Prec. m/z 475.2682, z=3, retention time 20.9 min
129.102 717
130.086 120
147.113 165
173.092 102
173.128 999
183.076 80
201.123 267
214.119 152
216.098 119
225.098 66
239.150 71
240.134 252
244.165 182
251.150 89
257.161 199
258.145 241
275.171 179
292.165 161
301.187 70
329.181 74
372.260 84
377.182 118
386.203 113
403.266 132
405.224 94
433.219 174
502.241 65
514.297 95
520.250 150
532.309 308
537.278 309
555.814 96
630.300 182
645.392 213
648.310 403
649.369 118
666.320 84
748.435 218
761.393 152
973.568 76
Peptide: EAIHSQLLEKQK
ID confidence: high, 99%
Also possible: none close
Calculated mass: 1422.7831 Da
Precursor mass error: -0.2 ppm
Intensity explained: 52%
Bond coverage: 8 of 11
From protein: Prefoldin subunit 1 (PFDN1, O60925)
Order not shown by the fragments: E1-I3, S5-Q6
Peak labels:
129.102 717 y1-18
130.086 120 y1-17
147.113 165 y1
173.092 102 a2
173.128 999 none
183.076 80 b2-18
201.123 267 none
214.119 152 none
216.098 119 none
225.098 66 none
239.150 71 none
240.134 252 none
244.165 182 none
251.150 89 none
257.161 199 y2-18
258.145 241 y2-17
275.171 179 y2
292.165 161 none
301.187 70 none
329.181 74 int. SQL
372.260 84 none
377.182 118 none
386.203 113 int. EKQ
403.266 132 y3
405.224 94 none
433.219 174 b4-18
502.241 65 none
514.297 95 y4-18
520.250 150 b5-18
532.309 308 y4
537.278 309 none
555.814 96 y9^2+
630.300 182 none
645.392 213 y5
648.310 403 b6-18
649.369 118 none
666.320 84 b6
748.435 218 none
761.393 152 b7-18
973.568 76 y8

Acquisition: The sample was prepared from Homo sapiens. Sample conditions: clinical group: histologically normal; time: fetal; material: ovary; extract: basic reversed-phase peptide fractionation; method: basic reversed-phase fractionation, LTQ Orbitrap Elite; fraction: 01. The protease used was trypsin. The data were collected using HCD fragmentation.